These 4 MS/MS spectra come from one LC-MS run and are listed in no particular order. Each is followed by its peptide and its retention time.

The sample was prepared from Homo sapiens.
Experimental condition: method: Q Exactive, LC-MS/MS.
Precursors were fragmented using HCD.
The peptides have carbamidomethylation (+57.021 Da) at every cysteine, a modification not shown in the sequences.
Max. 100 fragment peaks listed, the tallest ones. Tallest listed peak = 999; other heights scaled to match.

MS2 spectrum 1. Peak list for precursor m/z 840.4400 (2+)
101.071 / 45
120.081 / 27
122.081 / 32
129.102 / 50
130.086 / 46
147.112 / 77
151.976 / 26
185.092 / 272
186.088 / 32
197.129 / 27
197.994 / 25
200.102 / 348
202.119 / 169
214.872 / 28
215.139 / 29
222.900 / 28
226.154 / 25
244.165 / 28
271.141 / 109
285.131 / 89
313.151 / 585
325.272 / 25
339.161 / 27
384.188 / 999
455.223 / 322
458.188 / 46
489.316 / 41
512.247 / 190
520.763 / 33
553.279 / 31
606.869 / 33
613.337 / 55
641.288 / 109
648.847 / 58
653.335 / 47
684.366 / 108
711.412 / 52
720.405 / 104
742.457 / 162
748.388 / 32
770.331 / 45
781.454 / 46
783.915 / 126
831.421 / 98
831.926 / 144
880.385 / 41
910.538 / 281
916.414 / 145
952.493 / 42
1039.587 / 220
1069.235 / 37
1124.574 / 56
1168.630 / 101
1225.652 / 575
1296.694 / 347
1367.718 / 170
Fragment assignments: y1 +K at 147.112 | y4 +RSV at 489.316 | y7 +PGV at 742.457 | y9 +AP at 910.538 | y10 +E at 1039.587 | y11 +E at 1168.630 | y12 +G at 1225.652 | y12^2 at 613.337 | y13 +A at 1296.694 | y13^2 at 648.847 | y14 +A at 1367.718 | y14^2 at 684.366 | y15^2 +Q at 748.388 | y16^2 +A at 783.915 | b2 +[Acetyl]-AA at 185.092 | b3 +Q at 313.151 | b4 +A at 384.188 | b5 +A at 455.223 | b6 +G at 512.247 | b7 +E at 641.288 | b8 +E at 770.331 | y1-H2O at 129.102 | y1-NH3 at 130.086 | parent-NH3^2 at 831.926 | internal-AQ at 200.102 | internal-AQA at 271.141 | imm. Q at 101.071
Peptide call: [Acetyl]-AAQAAGEEAPPGVRSVK
Posterior probability: 99%
Other contenders: none found
RT (min): 31.1

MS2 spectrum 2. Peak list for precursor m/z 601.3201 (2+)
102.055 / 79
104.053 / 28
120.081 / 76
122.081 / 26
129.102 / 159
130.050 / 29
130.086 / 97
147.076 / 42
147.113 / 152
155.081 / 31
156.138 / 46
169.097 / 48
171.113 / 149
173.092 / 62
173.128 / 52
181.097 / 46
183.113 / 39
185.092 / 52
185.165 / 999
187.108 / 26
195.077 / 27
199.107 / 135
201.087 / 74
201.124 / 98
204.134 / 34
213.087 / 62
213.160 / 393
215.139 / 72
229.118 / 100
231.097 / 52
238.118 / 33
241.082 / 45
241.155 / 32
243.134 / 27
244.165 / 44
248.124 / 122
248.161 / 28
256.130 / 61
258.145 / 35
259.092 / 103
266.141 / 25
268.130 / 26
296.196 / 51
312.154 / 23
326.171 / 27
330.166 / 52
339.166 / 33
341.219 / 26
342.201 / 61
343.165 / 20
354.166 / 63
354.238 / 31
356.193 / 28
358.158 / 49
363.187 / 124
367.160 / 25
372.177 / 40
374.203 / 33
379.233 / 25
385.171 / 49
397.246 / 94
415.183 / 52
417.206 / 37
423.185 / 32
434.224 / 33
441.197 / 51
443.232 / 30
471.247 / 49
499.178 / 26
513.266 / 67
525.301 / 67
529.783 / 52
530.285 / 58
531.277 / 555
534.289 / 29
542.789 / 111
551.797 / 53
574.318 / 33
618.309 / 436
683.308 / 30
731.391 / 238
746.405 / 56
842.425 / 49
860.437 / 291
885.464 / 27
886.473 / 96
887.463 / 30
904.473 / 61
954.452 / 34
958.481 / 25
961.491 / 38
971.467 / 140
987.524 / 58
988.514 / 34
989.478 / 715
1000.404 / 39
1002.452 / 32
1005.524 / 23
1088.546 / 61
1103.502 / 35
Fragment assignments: y1 +K at 147.113 | y3 +SE at 363.187 | y4 +A at 434.224 | y5 +P at 531.277 | y5^2 at 266.141 | y6 +S at 618.309 | y7 +L at 731.391 | y8 +E at 860.437 | y9 +E at 989.478 | y10 +V at 1088.546 | b2 +LV at 213.160 | b3 +E at 342.201 | b4 +E at 471.247 | y1-H2O at 129.102 | y1-NH3 at 130.086 | y2-H2O at 258.145 | y5-H2O at 513.266 | y8-H2O at 842.425 | y9-H2O at 971.467 | a2 at 185.165 | internal-PA at 169.097 | internal-LS-CO at 173.128 | internal-LS-H2O at 183.113 | internal-SP at 185.092 | internal-LS at 201.124 | internal-EL-CO at 215.139 | internal-VE at 229.118 | internal-EE-CO at 231.097 | internal-SPA-H2O at 238.118 | internal-EE-H2O at 241.082 | internal-EL at 243.134 | internal-SPA at 256.130 | internal-EE at 259.092 | internal-ELS-H2O at 312.154 | internal-ELS at 330.166 | internal-EEL-H2O at 354.166 | internal-VEE at 358.158 | internal-EEL at 372.177 | internal-PASE at 385.171 | imm. E at 102.055
Peptide call: LVEELSPASEK
Posterior probability: 99%
Other contenders: none found
RT (min): 24.3

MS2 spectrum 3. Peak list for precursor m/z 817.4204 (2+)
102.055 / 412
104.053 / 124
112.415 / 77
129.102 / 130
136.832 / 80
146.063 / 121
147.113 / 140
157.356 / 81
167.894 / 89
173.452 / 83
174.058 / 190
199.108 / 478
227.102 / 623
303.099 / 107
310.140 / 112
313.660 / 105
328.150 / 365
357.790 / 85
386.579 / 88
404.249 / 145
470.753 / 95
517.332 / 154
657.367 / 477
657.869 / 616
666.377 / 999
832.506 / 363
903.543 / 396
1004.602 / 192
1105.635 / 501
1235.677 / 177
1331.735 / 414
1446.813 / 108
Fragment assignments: y1 +K at 147.113 | y4 +ASV at 404.249 | y5 +L at 517.332 | y8 +TTI at 832.506 | y9 +A at 903.543 | y10 +T at 1004.602 | y11 +T at 1105.635 | y13 +PE at 1331.735 | y13^2 at 666.377 | b1 +[Acetyl]-M at 174.058 | b2 +E at 303.099 | y1-H2O at 129.102 | y13-H2O^2 at 657.367 | y13-NH3^2 at 657.869 | a1 at 146.063 | internal-EP-CO at 199.108 | internal-EP at 227.102 | internal-PET-H2O at 310.140 | internal-PET at 328.150 | imm. E at 102.055 | imm. M at 104.053
Peptide call: [Acetyl]-MEPETTATTILASVK
Posterior probability: 99%
Other contenders: none found
RT (min): 205.0

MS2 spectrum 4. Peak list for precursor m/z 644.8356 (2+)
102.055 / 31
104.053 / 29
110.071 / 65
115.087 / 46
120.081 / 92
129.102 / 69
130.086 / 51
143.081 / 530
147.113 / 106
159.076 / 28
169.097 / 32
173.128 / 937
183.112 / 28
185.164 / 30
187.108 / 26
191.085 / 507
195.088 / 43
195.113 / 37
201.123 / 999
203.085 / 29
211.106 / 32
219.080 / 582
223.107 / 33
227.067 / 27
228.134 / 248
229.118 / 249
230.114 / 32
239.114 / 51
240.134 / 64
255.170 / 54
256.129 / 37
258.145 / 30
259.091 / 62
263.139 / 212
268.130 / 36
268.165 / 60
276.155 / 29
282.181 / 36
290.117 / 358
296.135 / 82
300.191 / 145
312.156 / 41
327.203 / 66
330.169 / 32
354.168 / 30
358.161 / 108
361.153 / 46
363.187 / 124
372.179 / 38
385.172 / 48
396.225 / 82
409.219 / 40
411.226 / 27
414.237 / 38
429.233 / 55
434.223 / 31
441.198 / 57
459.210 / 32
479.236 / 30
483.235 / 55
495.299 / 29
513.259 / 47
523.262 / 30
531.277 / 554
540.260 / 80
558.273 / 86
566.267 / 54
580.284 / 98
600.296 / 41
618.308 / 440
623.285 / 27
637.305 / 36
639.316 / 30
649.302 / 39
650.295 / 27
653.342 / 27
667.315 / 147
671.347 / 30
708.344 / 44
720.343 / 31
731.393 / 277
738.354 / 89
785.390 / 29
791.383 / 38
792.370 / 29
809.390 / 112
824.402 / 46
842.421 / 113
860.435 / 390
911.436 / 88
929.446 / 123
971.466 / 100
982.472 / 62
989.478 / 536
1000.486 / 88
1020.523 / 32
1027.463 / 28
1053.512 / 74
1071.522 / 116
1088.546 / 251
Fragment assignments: y1 +K at 147.113 | y2 +E at 276.155 | y3 +S at 363.187 | y4 +A at 434.223 | y5 +P at 531.277 | y6 +S at 618.308 | y7 +L at 731.393 | y8 +E at 860.435 | y9 +E at 989.478 | y10 +V at 1088.546 | b2 +SL at 201.123 | b3 +V at 300.191 | b4 +E at 429.233 | b5 +E at 558.273 | y1-H2O at 129.102 | y1-NH3 at 130.086 | y2-H2O at 258.145 | y6-H2O at 600.296 | y8-H2O at 842.421 | y9-H2O at 971.466 | y10-NH3 at 1071.522 | b2-H2O at 183.112 | b3-H2O at 282.181 | b4-H2O at 411.226 | b5-H2O at 540.260 | a2 at 173.128 | internal-AS at 159.076 | internal-PA at 169.097 | internal-VE-H2O at 211.106 | internal-VE at 229.118 | internal-SPA at 256.129 | internal-EE at 259.091 | internal-EEL-H2O at 354.168 | internal-VEE at 358.161 | internal-EEL at 372.179 | internal-PASE at 385.172 | internal-EELS at 459.210 | imm. E at 102.055
Peptide call: SLVEELSPASEK
Posterior probability: 99%
Other contenders: none found
RT (min): 59.1